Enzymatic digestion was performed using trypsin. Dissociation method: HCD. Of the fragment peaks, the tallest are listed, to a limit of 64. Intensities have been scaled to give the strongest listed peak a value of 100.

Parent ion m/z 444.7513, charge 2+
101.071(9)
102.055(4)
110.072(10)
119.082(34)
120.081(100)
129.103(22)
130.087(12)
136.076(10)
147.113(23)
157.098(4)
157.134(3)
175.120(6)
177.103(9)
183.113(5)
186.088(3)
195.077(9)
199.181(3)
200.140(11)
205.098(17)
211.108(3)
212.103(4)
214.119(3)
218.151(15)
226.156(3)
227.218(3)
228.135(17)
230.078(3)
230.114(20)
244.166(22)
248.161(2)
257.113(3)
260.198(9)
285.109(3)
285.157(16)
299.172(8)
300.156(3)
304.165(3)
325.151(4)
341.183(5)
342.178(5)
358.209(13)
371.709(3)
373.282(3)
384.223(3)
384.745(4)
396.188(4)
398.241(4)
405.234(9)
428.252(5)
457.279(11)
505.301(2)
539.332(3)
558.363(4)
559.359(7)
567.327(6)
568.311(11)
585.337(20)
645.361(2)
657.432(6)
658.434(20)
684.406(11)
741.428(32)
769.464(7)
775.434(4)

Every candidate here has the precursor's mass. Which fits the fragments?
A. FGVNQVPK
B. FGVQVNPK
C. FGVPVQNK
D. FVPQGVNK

B - FGVQVNPK. Matching the b and y ions to the spectrum gives 7 for A, 9 for B, 6 for C and 2 for D.

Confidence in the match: 0.99
Annotated peaks: imm Q at 101.071, imm F at 120.081, y1-H2O at 129.103, y1-NH3 at 130.087, y1 at 147.113, int(GV) at 157.098, a2 at 177.103, int(VQ-CO) at 200.140, b2 at 205.098, int(NP) at 212.103, int(VN) at 214.119, y2-H2O at 226.156, int(VQ) at 228.135, y2 at 244.166, int(GVQ) at 285.157, b3 at 304.165, y3-NH3 at 341.183, int(QVN) at 342.178, y3 at 358.209, int(GVQV) at 384.223, y4 at 457.279, y5-NH3 at 568.311, y5 at 585.337, y6 at 684.406, y7 at 741.428